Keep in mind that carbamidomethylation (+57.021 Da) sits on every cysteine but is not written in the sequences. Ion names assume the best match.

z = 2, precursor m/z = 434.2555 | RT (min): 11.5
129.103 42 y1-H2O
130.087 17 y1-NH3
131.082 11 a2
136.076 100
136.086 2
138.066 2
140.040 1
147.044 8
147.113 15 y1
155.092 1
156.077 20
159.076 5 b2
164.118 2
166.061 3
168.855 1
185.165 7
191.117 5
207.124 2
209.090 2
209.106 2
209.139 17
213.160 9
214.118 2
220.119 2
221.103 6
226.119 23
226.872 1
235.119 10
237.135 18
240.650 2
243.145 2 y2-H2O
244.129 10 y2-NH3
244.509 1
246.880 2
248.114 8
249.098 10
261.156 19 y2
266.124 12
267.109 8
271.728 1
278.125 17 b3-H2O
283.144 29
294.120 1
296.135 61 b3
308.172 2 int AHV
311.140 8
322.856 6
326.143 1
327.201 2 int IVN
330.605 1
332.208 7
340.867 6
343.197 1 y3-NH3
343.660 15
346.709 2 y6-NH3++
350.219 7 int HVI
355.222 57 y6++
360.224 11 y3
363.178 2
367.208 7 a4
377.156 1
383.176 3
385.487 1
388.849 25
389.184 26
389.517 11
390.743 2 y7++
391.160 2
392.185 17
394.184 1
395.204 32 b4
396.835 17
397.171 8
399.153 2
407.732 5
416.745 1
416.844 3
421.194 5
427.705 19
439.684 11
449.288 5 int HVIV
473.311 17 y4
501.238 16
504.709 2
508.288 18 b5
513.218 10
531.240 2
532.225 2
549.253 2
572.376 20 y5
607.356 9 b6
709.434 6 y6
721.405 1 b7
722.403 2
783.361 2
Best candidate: SAHVIVNK 0.99
Formula: C38H66N12O11
Monoisotopic mass: 866.4974 Da
Precursor error: -1.1 ppm
Share of listed intensity explained: 41%
Bond coverage: 7 of 7
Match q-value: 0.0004
Protein: RNA-binding region RNP-1 domain-containing protein (DDB_G0284167, Q54Q30)
Neutral mass: 866.496 Da
Residues whose order the peaks leave open: none

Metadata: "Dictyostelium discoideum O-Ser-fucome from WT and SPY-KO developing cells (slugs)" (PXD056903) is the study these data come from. The sample analysed here came from Dictyostelium discoideum. Recorded for this sample: strain: AX3; genotype: wild type; treatment: immunoprecipitation with anti-O-Ser-fucose antibody; extract: anti-FOS immunoprecipitate. The peptides result from digestion with trypsin. Fragment spectra were generated by HCD and measured on Q Exactive Plus.